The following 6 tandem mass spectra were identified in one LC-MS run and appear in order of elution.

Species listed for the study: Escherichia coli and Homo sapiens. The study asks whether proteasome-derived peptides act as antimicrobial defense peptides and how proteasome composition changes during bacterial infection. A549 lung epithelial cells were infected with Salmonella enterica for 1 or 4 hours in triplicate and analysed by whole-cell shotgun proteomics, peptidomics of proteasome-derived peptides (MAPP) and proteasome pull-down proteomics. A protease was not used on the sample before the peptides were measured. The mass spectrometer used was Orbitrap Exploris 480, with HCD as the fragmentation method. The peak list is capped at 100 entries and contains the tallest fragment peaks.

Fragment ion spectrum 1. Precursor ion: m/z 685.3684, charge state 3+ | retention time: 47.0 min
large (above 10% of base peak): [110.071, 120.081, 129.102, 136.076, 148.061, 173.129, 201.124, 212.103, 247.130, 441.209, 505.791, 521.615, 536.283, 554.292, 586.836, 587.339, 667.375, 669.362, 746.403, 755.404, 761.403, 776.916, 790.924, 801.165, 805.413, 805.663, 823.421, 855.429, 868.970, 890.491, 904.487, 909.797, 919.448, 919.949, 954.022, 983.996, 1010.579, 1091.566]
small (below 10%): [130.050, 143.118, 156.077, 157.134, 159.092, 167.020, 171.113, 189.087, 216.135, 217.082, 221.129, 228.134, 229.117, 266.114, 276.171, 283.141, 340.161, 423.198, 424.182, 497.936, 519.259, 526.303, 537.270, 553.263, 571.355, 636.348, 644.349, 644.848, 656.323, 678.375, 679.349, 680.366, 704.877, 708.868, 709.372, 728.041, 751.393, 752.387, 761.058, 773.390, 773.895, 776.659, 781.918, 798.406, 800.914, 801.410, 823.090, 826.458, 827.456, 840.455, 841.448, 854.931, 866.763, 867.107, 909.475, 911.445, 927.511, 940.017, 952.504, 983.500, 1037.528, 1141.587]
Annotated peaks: 148.061 is y1 +E; 247.130 is y2 +V; 1010.579 is b9; 505.791 is b9^2+; 669.362 is b12^2+ +PTE; 704.877 is b13^2+ +A; 755.404 is b14^2+ +T; 790.924 is b15^2+ +A; 840.455 is b16^2+ +V; 868.970 is b17^2+ +G; 904.487 is b18^2+ +A; 954.022 is b19^2+ +V; 130.050 is y1-H2O; 229.117 is y2-H2O; 746.403 is b14-H2O^2+; 781.918 is b15-H2O^2+; 228.134 is int AVG
Candidate peptides:
1. RRLAPITSDPTEATAVGAVE (90%)
Intensity explained: 24%; Cleavages seen: 9 of 19; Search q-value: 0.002

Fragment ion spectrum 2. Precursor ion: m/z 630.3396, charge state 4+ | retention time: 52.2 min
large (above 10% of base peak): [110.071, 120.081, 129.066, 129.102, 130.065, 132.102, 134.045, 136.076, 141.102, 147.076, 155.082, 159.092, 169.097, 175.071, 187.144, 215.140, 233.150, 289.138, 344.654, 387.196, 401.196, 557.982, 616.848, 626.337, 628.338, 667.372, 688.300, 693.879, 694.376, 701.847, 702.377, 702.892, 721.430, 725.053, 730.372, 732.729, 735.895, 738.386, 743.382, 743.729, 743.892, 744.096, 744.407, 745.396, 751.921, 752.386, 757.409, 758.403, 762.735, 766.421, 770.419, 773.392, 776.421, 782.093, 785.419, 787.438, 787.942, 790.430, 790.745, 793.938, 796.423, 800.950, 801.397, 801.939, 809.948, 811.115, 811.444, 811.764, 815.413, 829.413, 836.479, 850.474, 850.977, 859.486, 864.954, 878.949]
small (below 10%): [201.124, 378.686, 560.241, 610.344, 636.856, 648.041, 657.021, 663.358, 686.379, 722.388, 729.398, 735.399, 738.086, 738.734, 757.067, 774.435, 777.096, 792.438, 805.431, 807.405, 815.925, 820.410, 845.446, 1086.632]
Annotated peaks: 132.102 is y1 +L; 233.150 is y2 +T; 766.421 is y13^2+; 809.948 is y14^2+ +S; 859.486 is y15^2+ +V; 782.093 is y20^3+; 811.115 is y21^3+ +S; 175.071 is b2 +SS; 560.241 is b5 +DNR; 688.300 is b6 +Q; 344.654 is b6^2+; 801.397 is b7 +I; 401.196 is b7^2+; 701.847 is b13^2+; 762.735 is b20^3+; 796.423 is b21^3+ +T; 215.140 is y2-H2O; 628.338 is y5-H2O; 729.398 is y12-NH3^2+; 800.950 is y14-H2O^2+; 850.474 is y15-H2O^2+; 850.977 is y15-NH3^2+; 807.405 is b15-H2O^2+; 147.076 is a2; 773.392 is a7; 159.092 is immonium W; 811.444 is y21^3+ 13C
Candidate peptides:
1. SSDNRQIVSGSRDKTIKLWNTL (90%)
Intensity explained: 37%; Cleavages seen: 10 of 21; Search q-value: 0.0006

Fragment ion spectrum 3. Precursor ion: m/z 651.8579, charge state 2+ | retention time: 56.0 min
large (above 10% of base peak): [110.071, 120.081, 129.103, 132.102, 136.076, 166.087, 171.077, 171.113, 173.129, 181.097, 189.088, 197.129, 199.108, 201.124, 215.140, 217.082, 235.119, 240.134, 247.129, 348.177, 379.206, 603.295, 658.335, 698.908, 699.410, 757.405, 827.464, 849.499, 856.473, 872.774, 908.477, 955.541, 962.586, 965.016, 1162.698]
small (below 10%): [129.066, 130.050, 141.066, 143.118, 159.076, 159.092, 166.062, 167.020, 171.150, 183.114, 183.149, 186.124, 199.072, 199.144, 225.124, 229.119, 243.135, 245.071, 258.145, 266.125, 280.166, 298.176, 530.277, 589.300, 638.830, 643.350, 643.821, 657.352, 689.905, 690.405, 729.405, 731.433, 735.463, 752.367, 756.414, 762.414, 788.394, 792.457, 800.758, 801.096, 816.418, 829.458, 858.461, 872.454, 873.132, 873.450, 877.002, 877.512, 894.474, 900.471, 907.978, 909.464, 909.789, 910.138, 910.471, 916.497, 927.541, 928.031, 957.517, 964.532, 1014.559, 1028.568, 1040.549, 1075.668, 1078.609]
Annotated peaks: 132.102 is y1 +L; 247.129 is y2 +D; 348.177 is y3 +T; 530.277 is b6; 658.335 is b7 +Q; 757.405 is b8 +V; 379.206 is b8^2+; 856.473 is b9 +V; 955.541 is b10 +V; 229.119 is y2-H2O; 756.414 is y7-NH3; 183.114 is b2-NH3; 729.405 is a8; 927.541 is a10; 643.350 is prec-NH3^2+
Candidate peptides:
1. KAMGAAQVVVTDL (99%)
Intensity explained: 17%; Cleavages seen: 7 of 12; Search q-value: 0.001
Likely also present: PTVASVPHSIINGYKRVL, 3+, precursor 651.04. Ions: 199.108 is b2; 298.176 is b3; 849.499 is y7; 962.586 is y8; 1075.668 is y9; 1162.698 is y10

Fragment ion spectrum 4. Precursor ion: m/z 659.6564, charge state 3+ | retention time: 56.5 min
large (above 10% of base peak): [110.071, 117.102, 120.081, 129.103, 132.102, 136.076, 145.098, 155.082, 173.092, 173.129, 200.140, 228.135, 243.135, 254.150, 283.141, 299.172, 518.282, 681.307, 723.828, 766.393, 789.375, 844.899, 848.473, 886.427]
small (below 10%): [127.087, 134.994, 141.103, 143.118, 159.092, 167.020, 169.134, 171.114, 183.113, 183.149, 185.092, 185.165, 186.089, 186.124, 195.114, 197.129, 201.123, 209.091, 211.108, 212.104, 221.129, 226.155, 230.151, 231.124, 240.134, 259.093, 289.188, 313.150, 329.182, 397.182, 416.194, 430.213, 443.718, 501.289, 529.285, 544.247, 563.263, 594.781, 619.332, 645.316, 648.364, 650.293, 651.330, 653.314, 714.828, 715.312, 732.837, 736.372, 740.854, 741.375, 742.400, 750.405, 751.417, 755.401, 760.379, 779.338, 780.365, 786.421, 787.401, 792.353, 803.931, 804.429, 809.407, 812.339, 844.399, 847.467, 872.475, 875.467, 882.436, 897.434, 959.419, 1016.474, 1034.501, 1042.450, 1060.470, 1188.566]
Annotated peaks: 132.102 is y1 +L; 518.282 is y4 +KEE; 619.332 is y5 +T; 766.393 is y6 +F; 897.434 is y7 +M; 1034.501 is y8 +H; 740.854 is y12^2+; 789.375 is y13^2+ +P; 173.092 is b2 +AT; 243.135 is y2-H2O; 780.365 is y13-H2O^2+; 844.399 is y14-H2O^2+; 844.899 is y14-NH3^2+; 155.082 is b2-H2O; 254.150 is b3-H2O; 145.098 is a2; 283.141 is int QPG; 329.182 is int TVQ; 397.182 is int PGQN; 110.071 is immonium H; 120.081 is immonium F
Candidate peptides:
1. ATVQPGQNFHMFTKEEL (99%)
Intensity explained: 34%; Cleavages seen: 9 of 16; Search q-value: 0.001

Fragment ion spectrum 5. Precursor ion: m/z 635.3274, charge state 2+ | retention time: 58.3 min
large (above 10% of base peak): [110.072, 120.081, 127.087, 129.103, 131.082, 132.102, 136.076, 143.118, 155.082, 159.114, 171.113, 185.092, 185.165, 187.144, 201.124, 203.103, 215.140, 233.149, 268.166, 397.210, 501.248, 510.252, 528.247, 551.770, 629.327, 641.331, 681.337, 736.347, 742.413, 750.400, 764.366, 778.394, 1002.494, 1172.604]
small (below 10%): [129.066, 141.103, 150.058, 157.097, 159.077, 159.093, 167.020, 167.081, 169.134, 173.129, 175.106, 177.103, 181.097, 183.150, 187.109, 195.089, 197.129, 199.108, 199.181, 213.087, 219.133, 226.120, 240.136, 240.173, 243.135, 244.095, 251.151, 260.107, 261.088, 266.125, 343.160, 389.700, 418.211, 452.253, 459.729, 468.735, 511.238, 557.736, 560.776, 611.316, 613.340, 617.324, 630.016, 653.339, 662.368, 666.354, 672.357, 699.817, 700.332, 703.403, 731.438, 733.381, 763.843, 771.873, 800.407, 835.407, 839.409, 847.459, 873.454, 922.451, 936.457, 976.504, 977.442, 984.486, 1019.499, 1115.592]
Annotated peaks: 132.102 is y1 +L; 233.149 is y2 +T; 629.327 is y6; 742.413 is y7 +L; 873.454 is y8 +M; 1002.494 is y9 +E; 1115.592 is y10 +I; 1172.604 is y11 +G; 155.082 is b2 +PG; 268.166 is b3 +I; 397.210 is b4 +E; 528.247 is b5 +M; 641.331 is b6 +L; 778.394 is b7 +H; 389.700 is b7^2+; 835.407 is b8 +G; 418.211 is b8^2+; 936.457 is b9 +T; 468.735 is b9^2+; 215.140 is y2-H2O; 611.316 is y6-H2O; 984.486 is y9-H2O; 459.729 is b9-H2O^2+; 1019.499 is b10-H2O; 510.252 is b10-H2O^2+; 560.776 is b11-H2O^2+; 127.087 is a2; 240.173 is a3; 613.340 is a6; 750.400 is a7; 131.082 is int GT-CO; 143.118 is int GI-CO; 159.077 is int GT; 171.113 is int GI; 175.106 is int TT-CO; 185.092 is int TT-H2O; 195.089 is int HG; 203.103 is int TT; 243.135 is int IE; 251.151 is int LH; 511.238 is int EMLH; 110.072 is immonium H
Candidate peptides:
1. PGIEMLHGTTTL (99%)
Intensity explained: 51%; Cleavages seen: 11 of 11; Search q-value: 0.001

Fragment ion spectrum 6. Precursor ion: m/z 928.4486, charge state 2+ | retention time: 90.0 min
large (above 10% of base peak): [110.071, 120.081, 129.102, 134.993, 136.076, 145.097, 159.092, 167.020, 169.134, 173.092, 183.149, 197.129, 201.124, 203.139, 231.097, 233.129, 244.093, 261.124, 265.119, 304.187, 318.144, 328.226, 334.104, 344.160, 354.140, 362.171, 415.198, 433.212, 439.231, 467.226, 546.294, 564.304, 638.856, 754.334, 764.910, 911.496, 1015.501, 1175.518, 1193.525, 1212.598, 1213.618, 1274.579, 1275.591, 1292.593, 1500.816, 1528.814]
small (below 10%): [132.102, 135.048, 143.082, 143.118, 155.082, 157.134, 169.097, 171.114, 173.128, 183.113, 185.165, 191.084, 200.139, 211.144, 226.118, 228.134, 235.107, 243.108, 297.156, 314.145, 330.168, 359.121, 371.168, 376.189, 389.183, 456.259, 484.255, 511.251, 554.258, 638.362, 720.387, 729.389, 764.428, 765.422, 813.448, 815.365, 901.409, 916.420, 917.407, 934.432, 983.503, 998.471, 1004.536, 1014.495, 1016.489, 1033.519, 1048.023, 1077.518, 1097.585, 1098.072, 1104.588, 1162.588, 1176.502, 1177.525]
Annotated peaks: 132.102 is y1 +L; 203.139 is y2 +A; 304.187 is y3 +T; 564.304 is y5 +PY; 720.387 is y7 +GV; 243.108 is b2 +QN; 314.145 is b3 +A; 371.168 is b4 +G; 484.255 is b5 +I; 934.432 is b9; 1193.525 is b12 +VCG; 1292.593 is b13 +V; 546.294 is y5-H2O; 354.140 is b4-NH3; 467.226 is b5-NH3; 554.258 is b6-NH3; 815.365 is b8-H2O; 916.420 is b9-H2O; 917.407 is b9-NH3; 1175.518 is b12-H2O; 1176.502 is b12-NH3; 1274.579 is b13-H2O; 456.259 is a5; 344.160 is int PYT-H2O; 362.171 is int PYT; 433.212 is int PYTA; 120.081 is immonium F; 136.076 is immonium Y; 1275.591 is b13-H2O 13C
Candidate peptides:
1. QNAGISFDTVCGVPYTAL (99%)
Intensity explained: 39%; Cleavages seen: 11 of 17; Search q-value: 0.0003